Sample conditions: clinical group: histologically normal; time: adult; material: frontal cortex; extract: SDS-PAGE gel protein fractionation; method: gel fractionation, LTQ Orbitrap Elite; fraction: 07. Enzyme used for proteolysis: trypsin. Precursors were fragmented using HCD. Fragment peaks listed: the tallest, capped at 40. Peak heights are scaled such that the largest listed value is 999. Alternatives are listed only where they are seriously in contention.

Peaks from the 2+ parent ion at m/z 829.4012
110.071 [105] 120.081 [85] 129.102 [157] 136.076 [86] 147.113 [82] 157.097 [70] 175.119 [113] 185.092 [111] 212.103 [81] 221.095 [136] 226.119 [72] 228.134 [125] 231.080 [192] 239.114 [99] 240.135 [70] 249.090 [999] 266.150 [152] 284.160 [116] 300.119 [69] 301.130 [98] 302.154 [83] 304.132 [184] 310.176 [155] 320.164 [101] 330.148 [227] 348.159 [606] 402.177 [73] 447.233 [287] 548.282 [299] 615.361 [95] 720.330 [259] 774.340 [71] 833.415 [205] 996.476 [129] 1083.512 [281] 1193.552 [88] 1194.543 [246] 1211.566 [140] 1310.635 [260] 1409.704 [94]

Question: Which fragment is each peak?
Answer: {"y_1": 147.113, "y_2": 310.176, "y_4": 548.282, "y_6": 720.330, "y_7": 833.415, "y_8": 996.476, "y_9": 1083.512, "y_11": 1310.635, "y_12": 1409.704, "b_2": 249.090, "b_3": 348.159, "b_11": 1211.566, "y_1-H2O": 129.102, "b_2-CH4SO": 185.092, "b_2-H2O": 231.080, "b_3-CH4SO": 284.160, "b_3-H2O": 330.148, "b_11-H2O": 1193.552, "b_11-NH3": 1194.543, "a_2": 221.095, "a_3": 320.164, "internal VQ": 228.134, "internal TH": 239.114, "internal HY": 301.130, "internal THY": 402.177, "H immonium": 110.071, "Y immonium": 136.076}

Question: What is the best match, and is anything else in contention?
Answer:
* M[+15.9949]TVVQSYLGDTHYK (prob. 99%)

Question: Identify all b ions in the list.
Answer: b2, b3 and b11.

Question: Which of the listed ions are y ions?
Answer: y1, y2, y4, y6, y7, y8, y9, y11 and y12.

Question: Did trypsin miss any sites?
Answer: None.

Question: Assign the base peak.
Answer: The m/z 249.090 peak is b_2, meaning the first 2 residues (MT), charge 1+.